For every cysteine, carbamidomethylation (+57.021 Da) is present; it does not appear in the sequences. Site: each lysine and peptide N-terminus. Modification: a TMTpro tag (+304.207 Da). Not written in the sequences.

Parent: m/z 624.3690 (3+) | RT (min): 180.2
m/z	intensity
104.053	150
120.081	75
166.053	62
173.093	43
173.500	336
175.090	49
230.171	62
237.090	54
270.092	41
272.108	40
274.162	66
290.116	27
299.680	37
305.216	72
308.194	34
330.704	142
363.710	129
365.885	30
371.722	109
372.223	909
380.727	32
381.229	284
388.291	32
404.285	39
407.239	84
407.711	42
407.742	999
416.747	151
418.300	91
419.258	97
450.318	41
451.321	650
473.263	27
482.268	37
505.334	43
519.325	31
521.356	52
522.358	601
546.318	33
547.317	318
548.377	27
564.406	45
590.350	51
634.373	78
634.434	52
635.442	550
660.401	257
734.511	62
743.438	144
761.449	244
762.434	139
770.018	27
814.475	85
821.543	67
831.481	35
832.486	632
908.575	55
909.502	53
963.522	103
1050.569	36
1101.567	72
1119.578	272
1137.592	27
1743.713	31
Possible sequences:
1) NQLTAMSSVLAK (confidence 0.99)
Calculated mass: 1870.0843 Da
Mass error: +0.5 ppm
Share of listed intensity explained: 49%
Cleavages seen: 11 of 11
Protein match: Eukaryotic translation initiation factor 3 subunit A (Eif3a, P23116)
Location: 521-532
Organism: Mus musculus
Residues the ladder does not order: none
Fragment matches:
451.321: y1
832.486: b5
522.358: y2
635.442: y3
547.317: b2
1119.578: b8-H2O
660.401: b3
761.449: b4
104.053: M immonium
743.438: b4-H2O
963.522: b6
419.258: b1
814.475: b5-H2O
305.216: whole tag
821.543: y5
734.511: y4
908.575: y6
173.093: TA internal
505.334: y2-NH3
272.108: AMS-H2O internal
519.325: a2
1137.592: b8
290.116: AMS internal

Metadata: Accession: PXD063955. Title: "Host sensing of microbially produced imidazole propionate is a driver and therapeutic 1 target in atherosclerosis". Taxon: Mus musculus. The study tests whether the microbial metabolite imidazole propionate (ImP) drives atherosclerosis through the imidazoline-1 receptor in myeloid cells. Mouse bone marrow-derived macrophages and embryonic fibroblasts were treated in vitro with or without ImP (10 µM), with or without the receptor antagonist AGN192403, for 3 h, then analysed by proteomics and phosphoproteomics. Digestion was done with trypsin. Instrument used: Orbitrap Fusion. Fragmentation used: HCD.